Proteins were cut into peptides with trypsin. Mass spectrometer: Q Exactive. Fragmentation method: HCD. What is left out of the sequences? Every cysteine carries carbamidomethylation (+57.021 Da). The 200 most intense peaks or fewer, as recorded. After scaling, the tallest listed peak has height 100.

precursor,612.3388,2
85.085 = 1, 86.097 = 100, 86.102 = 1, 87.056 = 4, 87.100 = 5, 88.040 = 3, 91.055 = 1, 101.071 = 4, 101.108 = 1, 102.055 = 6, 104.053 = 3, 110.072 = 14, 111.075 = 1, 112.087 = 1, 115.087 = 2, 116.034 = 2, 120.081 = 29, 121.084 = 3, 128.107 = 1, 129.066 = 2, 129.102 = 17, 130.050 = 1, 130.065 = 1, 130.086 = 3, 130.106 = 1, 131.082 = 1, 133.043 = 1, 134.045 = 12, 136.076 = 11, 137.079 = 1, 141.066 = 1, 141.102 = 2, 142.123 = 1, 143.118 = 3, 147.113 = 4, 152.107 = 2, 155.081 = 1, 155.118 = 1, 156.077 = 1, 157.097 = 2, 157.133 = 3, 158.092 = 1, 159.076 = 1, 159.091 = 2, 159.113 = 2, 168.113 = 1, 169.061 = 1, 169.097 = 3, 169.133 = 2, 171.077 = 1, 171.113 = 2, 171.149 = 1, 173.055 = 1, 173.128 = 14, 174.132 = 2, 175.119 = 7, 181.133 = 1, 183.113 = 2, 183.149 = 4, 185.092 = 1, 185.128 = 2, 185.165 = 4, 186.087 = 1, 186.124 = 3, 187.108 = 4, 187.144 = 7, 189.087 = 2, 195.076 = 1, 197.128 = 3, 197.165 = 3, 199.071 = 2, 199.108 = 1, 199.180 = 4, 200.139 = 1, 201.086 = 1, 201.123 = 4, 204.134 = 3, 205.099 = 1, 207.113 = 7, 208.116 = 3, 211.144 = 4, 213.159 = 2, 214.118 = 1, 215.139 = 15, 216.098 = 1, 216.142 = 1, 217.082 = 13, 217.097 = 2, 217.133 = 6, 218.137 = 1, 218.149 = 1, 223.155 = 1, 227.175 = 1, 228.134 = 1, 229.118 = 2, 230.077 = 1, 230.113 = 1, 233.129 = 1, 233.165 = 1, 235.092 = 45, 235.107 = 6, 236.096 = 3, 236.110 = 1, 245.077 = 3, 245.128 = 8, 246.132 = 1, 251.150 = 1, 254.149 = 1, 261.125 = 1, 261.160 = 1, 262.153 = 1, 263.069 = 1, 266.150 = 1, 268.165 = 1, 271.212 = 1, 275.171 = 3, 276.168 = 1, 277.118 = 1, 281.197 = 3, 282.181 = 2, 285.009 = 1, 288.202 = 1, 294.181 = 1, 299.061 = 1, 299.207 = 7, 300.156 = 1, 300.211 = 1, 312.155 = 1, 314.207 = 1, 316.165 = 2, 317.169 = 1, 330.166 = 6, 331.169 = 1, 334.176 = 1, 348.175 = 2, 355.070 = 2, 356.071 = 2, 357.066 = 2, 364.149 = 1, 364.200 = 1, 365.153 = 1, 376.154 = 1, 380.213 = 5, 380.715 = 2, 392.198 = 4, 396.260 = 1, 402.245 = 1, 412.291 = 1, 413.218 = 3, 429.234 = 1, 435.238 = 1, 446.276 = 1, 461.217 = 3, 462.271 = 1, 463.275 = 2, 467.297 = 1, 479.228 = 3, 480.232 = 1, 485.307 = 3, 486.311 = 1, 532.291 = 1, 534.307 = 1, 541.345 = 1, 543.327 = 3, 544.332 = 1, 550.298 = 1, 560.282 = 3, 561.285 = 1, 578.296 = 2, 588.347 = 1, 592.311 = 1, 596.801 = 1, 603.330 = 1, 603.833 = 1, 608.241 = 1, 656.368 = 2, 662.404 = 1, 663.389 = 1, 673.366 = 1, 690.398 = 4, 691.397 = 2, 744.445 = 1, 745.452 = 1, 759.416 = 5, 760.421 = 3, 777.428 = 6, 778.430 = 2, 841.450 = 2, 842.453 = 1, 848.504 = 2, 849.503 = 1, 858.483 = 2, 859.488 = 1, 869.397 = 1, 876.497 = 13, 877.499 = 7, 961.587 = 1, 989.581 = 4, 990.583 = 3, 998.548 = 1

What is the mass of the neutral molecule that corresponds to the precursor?
Take the m/z, subtract 1.00728, multiply what remains by 2, and you get 1222.663 Da.

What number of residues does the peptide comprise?
11 amino acid residues.

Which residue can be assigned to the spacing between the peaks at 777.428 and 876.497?
The gap comes to 99.069. The residue that fits is valine (V), residue mass 99.068.

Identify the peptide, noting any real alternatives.
KGLPFFSVLTD - almost certain, 99%

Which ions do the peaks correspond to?
86.097  immonium L/I
87.100  immonium L/I 13C
88.040  immonium D
101.108  a1
116.034  y1-H2O
120.081  immonium F
121.084  immonium F 13C
134.045  y1
143.118  internal GL-CO
159.113  internal SV-CO
168.113  b2-H2O
169.097  b2-NH3
171.113  internal GL
183.149  internal LP-CO
185.165  internal VL-CO
186.124  b2
187.108  internal SV
187.144  internal LT-CO
197.128  internal LT-H2O
207.113  internal FS-CO
211.144  internal LP
213.159  internal VL
215.139  internal LT
216.142  internal LT 13C
217.082  y2-H2O
217.097  internal FS-H2O
217.133  internal PF-CO
218.137  internal PF-CO 13C
235.092  y2
235.107  internal FS
236.096  y2 13C
236.110  internal FS 13C
245.128  internal PF
246.132  internal PF 13C
268.165  internal GLP
271.212  a3
281.197  b3-H2O
282.181  b3-NH3
299.207  b3
300.211  b3 13C
314.207  internal VLT
316.165  internal FSV-H2O
317.169  internal FSV-H2O 13C
330.166  y3-H2O
331.169  y3-H2O 13C
334.176  internal FSV
348.175  y3
380.213  b7-H2O++
380.715  b7-H2O++ 13C
392.198  internal PFF
396.260  b4
429.234  y4-H2O
479.228  internal PFFS
480.232  internal PFFS 13C
543.327  b5
544.332  b5 13C
578.296  internal PFFSV
603.330  precursor-H2O++
603.833  precursor-H2O++ 13C
662.404  a6
673.366  b6-NH3
690.398  b6
691.397  b6 13C
759.416  b7-H2O
760.421  b7-H2O 13C
777.428  b7
778.430  b7 13C
848.504  a8
849.503  a8 13C
858.483  b8-H2O
859.488  b8-H2O 13C
876.497  b8
877.499  b8 13C
961.587  a9
989.581  b9
990.583  b9 13C

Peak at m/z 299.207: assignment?
Ion b3 is the peak at m/z 299.207: the first 3 residues (KGL), charge 1+.

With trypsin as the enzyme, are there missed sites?
1 left uncut: after K1.

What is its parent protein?
Acetyl-coenzyme A carboxylase carboxyl transferase subunit beta (accD, B6EIW7), residues 192 to 202.

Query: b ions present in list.
b2, b3, b4, b5, b6, b7, b8 and b9.